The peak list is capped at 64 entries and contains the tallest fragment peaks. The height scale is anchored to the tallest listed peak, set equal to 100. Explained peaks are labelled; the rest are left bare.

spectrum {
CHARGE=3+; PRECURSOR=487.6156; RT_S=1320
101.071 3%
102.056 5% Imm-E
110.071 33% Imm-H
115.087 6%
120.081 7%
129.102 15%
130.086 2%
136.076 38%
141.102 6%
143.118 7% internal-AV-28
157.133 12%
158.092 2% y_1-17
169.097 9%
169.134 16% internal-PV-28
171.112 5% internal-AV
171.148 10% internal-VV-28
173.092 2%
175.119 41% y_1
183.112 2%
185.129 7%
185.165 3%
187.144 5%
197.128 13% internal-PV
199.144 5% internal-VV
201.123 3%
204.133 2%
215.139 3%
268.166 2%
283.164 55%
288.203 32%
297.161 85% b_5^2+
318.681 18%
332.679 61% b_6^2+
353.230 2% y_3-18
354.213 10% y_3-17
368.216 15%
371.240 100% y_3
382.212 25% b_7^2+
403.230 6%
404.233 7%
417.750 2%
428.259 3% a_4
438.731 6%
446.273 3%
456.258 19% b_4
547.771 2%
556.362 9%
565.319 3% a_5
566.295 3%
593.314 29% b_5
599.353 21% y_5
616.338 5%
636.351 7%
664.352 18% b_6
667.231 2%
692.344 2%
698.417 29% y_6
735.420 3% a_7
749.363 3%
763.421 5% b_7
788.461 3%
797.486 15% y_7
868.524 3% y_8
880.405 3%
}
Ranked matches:
  GRLEHAVVLDPVR	0.99
PTMs: none
Formula: C64H109N21O18
Calculated monoisotopic mass: 1459.8259 Da
Matched intensity: 64%
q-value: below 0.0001
Another precursor seems to contribute: APVVTIMGHVDHGK/3 at m/z 487.59, with 169.10 -> b_2, 204.13 -> y_2, 268.17 -> b_3, 692.34 -> y_6, 749.36 -> y_7, 880.41 -> y_8

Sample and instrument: The protease here was trypsin. MS used: Q Exactive.